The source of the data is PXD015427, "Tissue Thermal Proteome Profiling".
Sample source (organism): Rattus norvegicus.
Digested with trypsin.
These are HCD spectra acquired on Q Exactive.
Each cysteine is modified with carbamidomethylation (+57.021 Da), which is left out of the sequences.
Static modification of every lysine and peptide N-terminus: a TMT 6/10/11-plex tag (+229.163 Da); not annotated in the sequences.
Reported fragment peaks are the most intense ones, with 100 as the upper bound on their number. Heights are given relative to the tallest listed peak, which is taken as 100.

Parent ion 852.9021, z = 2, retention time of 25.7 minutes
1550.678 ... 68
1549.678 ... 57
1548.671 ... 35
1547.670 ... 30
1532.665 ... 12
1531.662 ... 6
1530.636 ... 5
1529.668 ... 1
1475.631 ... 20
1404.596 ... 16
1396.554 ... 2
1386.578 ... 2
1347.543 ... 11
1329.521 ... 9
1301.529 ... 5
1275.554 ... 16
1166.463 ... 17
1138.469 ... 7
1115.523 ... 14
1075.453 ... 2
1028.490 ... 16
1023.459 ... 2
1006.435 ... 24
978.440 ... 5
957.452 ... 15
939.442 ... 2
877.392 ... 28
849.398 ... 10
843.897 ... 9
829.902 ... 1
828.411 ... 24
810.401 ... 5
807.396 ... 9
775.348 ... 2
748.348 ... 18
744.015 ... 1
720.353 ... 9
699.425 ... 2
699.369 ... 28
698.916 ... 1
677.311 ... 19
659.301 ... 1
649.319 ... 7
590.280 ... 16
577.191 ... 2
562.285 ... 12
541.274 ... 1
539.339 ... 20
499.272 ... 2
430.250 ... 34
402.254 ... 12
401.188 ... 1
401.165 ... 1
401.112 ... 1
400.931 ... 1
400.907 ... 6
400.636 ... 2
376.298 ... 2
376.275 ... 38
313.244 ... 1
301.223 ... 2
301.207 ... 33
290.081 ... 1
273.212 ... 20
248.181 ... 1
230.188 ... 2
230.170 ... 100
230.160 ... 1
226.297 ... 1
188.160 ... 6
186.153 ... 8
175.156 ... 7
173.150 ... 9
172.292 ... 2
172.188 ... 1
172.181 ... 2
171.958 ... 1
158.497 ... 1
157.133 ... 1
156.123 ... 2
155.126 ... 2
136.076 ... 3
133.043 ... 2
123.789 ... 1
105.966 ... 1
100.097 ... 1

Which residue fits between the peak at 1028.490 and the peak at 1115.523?
With a residue mass of 87.032, serine (S) matches the gap of 87.033.

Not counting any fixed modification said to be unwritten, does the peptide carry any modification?
Negative.

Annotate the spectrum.
imm(C(cam)) at 133.043; imm(Y) at 136.076; cleaved tag at 230.170; a1 at 273.212; internal-EC at 290.081; b1 at 301.207; y1 at 376.275; a2 at 402.254; b2 at 430.250; y2 at 539.339; a3 at 562.285; b3 at 590.280; a4 at 649.319; b4-H2O at 659.301; b4 at 677.311; y3 at 699.369; a5 at 720.353; b5 at 748.348; y4-H2O at 810.401; y4 at 828.411; precursor-H2O++ at 843.897; a6 at 849.398; b6 at 877.392; y5-H2O at 939.442; y5 at 957.452; a7 at 978.440; b7 at 1006.435; y6 at 1028.490; y7 at 1115.523; a8 at 1138.469; b8 at 1166.463; y8 at 1275.554; a9 at 1301.529; b9 at 1329.521; y9-H2O at 1386.578; y9 at 1404.596

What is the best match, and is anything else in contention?
1. AECSAEECYK - confident, 99%